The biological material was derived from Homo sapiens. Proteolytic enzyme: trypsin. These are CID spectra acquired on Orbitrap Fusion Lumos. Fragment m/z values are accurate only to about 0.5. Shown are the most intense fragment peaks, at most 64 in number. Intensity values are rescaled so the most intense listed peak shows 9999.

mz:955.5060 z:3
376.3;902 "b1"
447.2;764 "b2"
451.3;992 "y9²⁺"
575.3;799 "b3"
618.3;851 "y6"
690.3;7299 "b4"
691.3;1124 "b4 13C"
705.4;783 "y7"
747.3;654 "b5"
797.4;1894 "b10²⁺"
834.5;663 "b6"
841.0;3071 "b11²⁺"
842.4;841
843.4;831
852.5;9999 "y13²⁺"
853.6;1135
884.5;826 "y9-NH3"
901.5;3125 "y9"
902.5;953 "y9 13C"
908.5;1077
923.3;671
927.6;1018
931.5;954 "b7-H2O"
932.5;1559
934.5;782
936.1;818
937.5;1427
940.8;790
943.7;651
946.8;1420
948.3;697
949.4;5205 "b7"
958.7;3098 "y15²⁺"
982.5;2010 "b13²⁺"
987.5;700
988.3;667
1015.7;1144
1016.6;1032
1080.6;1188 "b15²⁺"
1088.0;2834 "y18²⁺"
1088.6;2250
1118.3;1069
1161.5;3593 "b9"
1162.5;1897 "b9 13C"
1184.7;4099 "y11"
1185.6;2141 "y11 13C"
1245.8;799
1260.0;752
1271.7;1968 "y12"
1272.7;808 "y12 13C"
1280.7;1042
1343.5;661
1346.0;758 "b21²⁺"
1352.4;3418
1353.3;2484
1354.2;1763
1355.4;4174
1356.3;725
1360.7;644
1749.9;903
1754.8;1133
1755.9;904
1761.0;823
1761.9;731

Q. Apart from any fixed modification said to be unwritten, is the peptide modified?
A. Yep: a TMTpro tag on the N-terminus and a TMTpro tag on K10.

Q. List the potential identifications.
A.
* (tmtpro)-AAQDGSDPDK(tmtpro)SPWPVSSALTAR (confident, 99%)

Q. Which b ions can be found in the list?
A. b1, b2, b3, b4, b5, b6, b7, b9, b10, b11, b13, b15 and b21.

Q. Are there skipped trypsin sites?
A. 1 skipped, after K10.

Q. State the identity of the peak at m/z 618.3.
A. The ion at m/z 618.3 is y6, corresponding to the last 6 residues (SALTAR), charge 1+.